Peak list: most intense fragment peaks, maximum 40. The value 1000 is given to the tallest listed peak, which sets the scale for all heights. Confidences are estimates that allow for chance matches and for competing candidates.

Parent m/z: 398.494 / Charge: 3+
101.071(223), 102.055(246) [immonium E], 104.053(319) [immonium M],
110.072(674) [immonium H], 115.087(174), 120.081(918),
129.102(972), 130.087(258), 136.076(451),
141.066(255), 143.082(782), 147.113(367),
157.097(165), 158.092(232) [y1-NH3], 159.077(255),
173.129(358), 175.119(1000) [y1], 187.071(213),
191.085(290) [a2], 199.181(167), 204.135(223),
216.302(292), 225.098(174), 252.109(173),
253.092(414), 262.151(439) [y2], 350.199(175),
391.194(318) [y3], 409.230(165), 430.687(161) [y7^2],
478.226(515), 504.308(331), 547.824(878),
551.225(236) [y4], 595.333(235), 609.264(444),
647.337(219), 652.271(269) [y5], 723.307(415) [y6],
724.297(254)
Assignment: SMDHATC[Carbamidomethyl]ESR (0.99)
Modified residues: carbamidomethylation on C7; Chemical formula: C44H72N16O19S2; Monoisotopic mass: 1192.4601 Da; Share of listed intensity explained: 31%; Cleavages seen: 7 of 9; From protein: Disheveled-associated activator of morphogenesis 2 (DAAM2, Q86T65); Order taken from the database: S1-D3

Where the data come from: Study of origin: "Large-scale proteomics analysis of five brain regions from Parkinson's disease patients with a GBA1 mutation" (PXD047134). The sample under study is from Homo sapiens. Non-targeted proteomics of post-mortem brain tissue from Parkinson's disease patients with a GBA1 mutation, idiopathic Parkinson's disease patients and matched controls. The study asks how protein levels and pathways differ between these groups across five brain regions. The sample: material: brain tissue; clinical group: idiopathic Parkinson's disease. For digestion, trypsin was used. Note that the data were acquired on Q Exactive HF with HCD fragmentation.